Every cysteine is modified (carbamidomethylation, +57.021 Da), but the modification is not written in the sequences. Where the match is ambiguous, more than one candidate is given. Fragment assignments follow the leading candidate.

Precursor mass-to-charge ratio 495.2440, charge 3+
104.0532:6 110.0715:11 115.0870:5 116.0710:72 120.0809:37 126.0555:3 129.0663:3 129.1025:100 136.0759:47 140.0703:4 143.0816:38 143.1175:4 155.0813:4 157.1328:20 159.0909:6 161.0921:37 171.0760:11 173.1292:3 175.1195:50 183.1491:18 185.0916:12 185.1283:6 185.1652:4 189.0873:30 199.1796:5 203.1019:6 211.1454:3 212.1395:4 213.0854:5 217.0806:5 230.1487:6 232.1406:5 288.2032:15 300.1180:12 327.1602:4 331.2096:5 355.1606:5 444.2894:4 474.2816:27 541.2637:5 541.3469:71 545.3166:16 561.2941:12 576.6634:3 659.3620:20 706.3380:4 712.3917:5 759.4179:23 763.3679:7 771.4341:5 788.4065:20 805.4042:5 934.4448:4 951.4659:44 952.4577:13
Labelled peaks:
175.1195 y1 +R
288.2032 y2 +I
474.2816 y3 +W
545.3166 y4 +A
659.3620 y5 +N
788.4065 y6 +E
951.4659 y7 +Y
189.0873 b2 +ST
934.4448 y7-NH3
171.0760 b2-H2O
161.0921 a2
136.0759 imm Y
159.0909 imm W
First choice: STDTKYENAWIR
P(correct): 99%
Theoretical neutral mass: 1482.7103 Da; Precursor mass error: -0.1 ppm; Backbone bonds with an ion: 8 of 11; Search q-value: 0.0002; Order not fixed by the main ion series: S1-T2, D3-K5

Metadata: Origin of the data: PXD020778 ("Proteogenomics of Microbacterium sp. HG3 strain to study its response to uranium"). Sampled organism(s): Microbacterium sp. Recorded for this sample: strain: HG3. Proteolysis was carried out with trypsin. Measurements were performed with Q Exactive HF as the instrument.